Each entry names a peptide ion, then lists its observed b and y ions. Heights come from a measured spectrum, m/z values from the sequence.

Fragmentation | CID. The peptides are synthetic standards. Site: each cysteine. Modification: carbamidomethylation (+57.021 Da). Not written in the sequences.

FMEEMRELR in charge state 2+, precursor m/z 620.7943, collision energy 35
175.119=0.06 (y1)
279.116=0.17 (b2)
287.177=0.02 (y4++)
288.203=0.68 (y2)
352.697=0.68 (y5++)
408.159=0.30 (b3)
412.675=0.03 (b6++)
417.219=0.81 (y6++)
417.246=0.81 (y3)
477.196=0.06 (b7++)
481.740=0.27 (y7++)
537.201=0.11 (b4)
547.260=0.29 (y8++)
573.347=0.11 (y4)
668.242=0.03 (b5)
704.387=0.19 (y5)
824.343=0.24 (b6)
833.430=0.07 (y6)
953.386=1.00 (b7)
962.472=0.09 (y7)
1066.470=0.73 (b8)
1093.513=0.04 (y8)

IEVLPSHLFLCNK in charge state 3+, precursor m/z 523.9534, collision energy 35
211.097=0.01 (y3++)
243.134=0.14 (b2)
261.156=0.01 (y2)
267.639=0.01 (y4++)
341.173=0.01 (y5++)
342.202=0.04 (b3)
388.719=0.01 (b7++)
421.186=0.01 (y3)
445.261=0.01 (b8++)
455.286=0.02 (b4)
466.245=0.01 (y7++)
509.761=0.01 (y8++)
518.795=0.01 (b9++)
534.270=0.01 (y4)
552.339=0.01 (b5)
558.287=0.22 (y9++)
575.337=0.01 (b10++)
614.829=0.18 (y10++)
639.371=0.01 (b6)
655.352=0.01 (b11++)
664.363=1.00 (y11++)
681.339=0.01 (y5)
712.374=0.01 (b12++)
728.884=0.15 (y12++)
776.430=0.01 (b7)
794.423=0.01 (y6)
889.514=0.01 (b8)
931.482=0.01 (y7)
1018.514=0.01 (y8)
1036.583=0.01 (b9)
1115.567=0.01 (y9)

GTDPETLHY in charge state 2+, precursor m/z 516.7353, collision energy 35
159.076=0.07 (b2)
182.081=0.51 (y1)
267.140=0.02 (y4++)
274.103=0.22 (b3)
319.140=0.07 (y2)
371.156=0.05 (b4)
380.187=0.37 (y6++)
426.198=1.00 (b8++)
432.224=0.10 (y3)
437.701=0.69 (y7++)
488.225=0.23 (y8++)
500.199=0.33 (b5)
533.272=0.09 (y4)
601.246=0.06 (b6)
662.314=0.14 (y5)
714.330=0.08 (b7)
759.367=0.83 (y6)
851.389=0.64 (b8)
874.394=0.35 (y7)

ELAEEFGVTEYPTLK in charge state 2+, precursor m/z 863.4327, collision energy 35
243.134=0.01 (b2)
260.197=0.01 (y2)
314.171=0.02 (b3)
361.245=0.01 (y3)
426.229=0.02 (y7++)
443.214=0.08 (b4)
458.297=0.61 (y4)
504.274=0.03 (y9++)
572.256=0.09 (b5)
621.361=0.46 (y5)
642.330=0.04 (y11++)
719.325=0.22 (b6)
742.369=0.07 (y13++)
750.403=0.28 (y6)
776.346=0.10 (b7)
798.911=0.06 (y14++)
851.451=1.00 (y7)
875.415=0.18 (b8)
950.519=0.16 (y8)
976.462=0.09 (b9)
1007.541=0.58 (y9)
1105.505=0.14 (b10)
1154.609=0.43 (y10)
1268.568=0.43 (b11)
1283.652=0.18 (y11)
1365.621=0.02 (b12)
1412.694=0.06 (y12)
1466.669=0.04 (b13)
1483.731=0.06 (y13)
1579.753=0.10 (b14)
1596.816=0.01 (y14)

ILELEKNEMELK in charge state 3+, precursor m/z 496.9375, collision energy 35
147.113=0.01 (y1)
227.175=0.09 (b2)
260.197=0.03 (y2)
356.218=0.02 (b3)
363.723=0.01 (b6++)
382.186=0.01 (y6++)
389.239=0.01 (y3)
420.745=0.01 (b7++)
446.234=0.01 (y7++)
469.302=0.02 (b4)
485.266=0.02 (b8++)
510.755=0.02 (y8++)
520.280=0.02 (y4)
550.786=0.01 (b9++)
567.297=0.10 (y9++)
598.345=0.01 (b5)
615.308=0.02 (b10++)
631.818=1.00 (y10++)
649.323=0.01 (y5)
671.850=0.01 (b11++)
688.361=0.26 (y11++)
726.440=0.01 (b6)
763.365=0.01 (y6)
840.483=0.01 (b7)
891.460=0.01 (y7)
969.525=0.01 (b8)
1020.503=0.01 (y8)
1100.566=0.01 (b9)
1133.587=0.01 (y9)
1229.608=0.01 (b10)

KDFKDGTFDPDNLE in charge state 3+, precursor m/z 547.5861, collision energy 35
196.102=0.01 (b3++)
244.129=0.01 (b2)
260.150=0.01 (b4++)
261.145=0.02 (y2)
317.663=0.01 (b5++)
346.174=0.01 (b6++)
375.187=0.01 (y3)
391.198=0.01 (b3)
470.232=0.01 (b8++)
519.293=0.01 (b4)
527.746=0.04 (b9++)
576.272=0.01 (b10++)
587.267=0.01 (y5)
625.780=0.01 (y11++)
633.786=0.03 (b11++)
634.320=0.03 (b5)
690.807=0.14 (b12++)
691.341=0.18 (b6)
699.315=0.02 (y12++)
702.294=0.01 (y6)
747.349=1.00 (b13++)
756.828=0.01 (y13++)
792.389=0.01 (b7)
849.362=0.01 (y7)
950.410=0.01 (y8)
1054.484=0.01 (b9)
1250.554=0.01 (y11)

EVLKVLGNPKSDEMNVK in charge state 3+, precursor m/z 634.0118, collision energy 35
229.118=0.04 (b2)
246.136=0.02 (y4++)
246.181=0.02 (y2)
285.186=0.01 (b5++)
342.202=0.02 (b3)
360.224=0.02 (y3)
368.171=0.01 (y6++)
370.239=0.01 (b7++)
427.261=0.01 (b8++)
470.297=0.03 (b4)
475.734=0.02 (y8++)
475.787=0.02 (b9++)
491.265=0.11 (y4)
524.261=0.34 (y9++)
539.835=0.02 (b10++)
569.366=0.05 (b5)
581.282=0.04 (y10++)
583.351=0.03 (b11++)
609.793=0.39 (y11++)
620.307=0.14 (y5)
640.864=0.03 (b12++)
666.335=0.39 (y12++)
682.450=0.06 (b6)
705.385=0.07 (b13++)
715.869=1.00 (y13++)
735.334=0.09 (y6)
770.906=0.04 (b14++)
779.917=0.51 (y14++)
822.366=0.52 (y7)
827.927=0.15 (b15++)
836.459=0.62 (y15++)
853.514=0.08 (b8)
877.461=0.13 (b16++)
950.461=0.04 (y8)
950.567=0.04 (b9)
1047.514=0.05 (y9)
1078.662=0.01 (b10)
1161.557=0.01 (y10)
1165.694=0.01 (b11)
1218.578=0.01 (y11)
1280.721=0.01 (b12)
1331.662=0.01 (y12)
1409.763=0.01 (b13)
1540.804=0.01 (b14)